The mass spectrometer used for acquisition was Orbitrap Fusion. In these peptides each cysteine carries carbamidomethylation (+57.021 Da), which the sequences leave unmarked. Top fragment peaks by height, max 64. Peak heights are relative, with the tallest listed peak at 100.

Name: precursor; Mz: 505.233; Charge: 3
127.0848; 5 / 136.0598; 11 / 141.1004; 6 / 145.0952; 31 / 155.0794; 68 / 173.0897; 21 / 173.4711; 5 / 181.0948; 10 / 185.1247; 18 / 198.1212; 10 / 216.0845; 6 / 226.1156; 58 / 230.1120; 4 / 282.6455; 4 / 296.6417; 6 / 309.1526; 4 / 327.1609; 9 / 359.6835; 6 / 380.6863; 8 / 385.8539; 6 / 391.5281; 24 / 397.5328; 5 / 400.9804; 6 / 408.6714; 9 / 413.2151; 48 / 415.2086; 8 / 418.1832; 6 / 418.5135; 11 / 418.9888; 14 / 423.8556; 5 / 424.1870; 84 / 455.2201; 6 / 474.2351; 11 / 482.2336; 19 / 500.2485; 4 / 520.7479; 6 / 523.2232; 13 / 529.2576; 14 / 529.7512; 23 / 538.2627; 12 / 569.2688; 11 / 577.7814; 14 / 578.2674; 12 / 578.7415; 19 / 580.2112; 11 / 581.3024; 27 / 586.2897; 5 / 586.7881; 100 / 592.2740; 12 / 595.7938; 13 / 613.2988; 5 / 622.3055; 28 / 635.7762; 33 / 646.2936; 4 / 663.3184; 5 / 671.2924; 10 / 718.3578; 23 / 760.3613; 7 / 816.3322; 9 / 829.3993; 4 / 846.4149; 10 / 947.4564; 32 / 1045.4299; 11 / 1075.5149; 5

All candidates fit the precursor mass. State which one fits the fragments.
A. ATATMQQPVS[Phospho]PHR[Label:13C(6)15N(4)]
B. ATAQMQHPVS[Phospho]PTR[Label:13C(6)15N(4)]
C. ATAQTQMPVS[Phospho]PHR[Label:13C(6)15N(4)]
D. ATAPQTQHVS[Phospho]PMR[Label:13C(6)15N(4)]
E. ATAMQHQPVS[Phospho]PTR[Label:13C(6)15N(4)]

The answer is D, ATAPQTQHVS[Phospho]PMR[Label:13C(6)15N(4)].

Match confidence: confident
Identified fragments: a2 145.0952, b2-H2O 155.0794, b2 173.0897, y1 185.1247, b3-H2O 226.1156, int QT 230.1120, int PQT-H2O 309.1526, int PQT 327.1609, y6-H3PO4^2 359.6835, y6^2 408.6714, y3 413.2151, y10^3 424.1870, int PQTQ 455.2201, y8-H3PO4^2 474.2351, y4-H3PO4 482.2336, y8^2 523.2232, y9-H3PO4^2 538.2627, y9-NH3^2 578.7415, y4 580.2112, y5-H3PO4 581.3024, y10-H3PO4^2 586.7881, int PQTQH 592.2740, y11-H3PO4^2 622.3055, y10^2 635.7762, y11^2 671.2924, y6-H3PO4 718.3578, y6 816.3322, y7-H3PO4 846.4149, y8-H3PO4 947.4564, y8 1045.4299, y9-H3PO4 1075.5149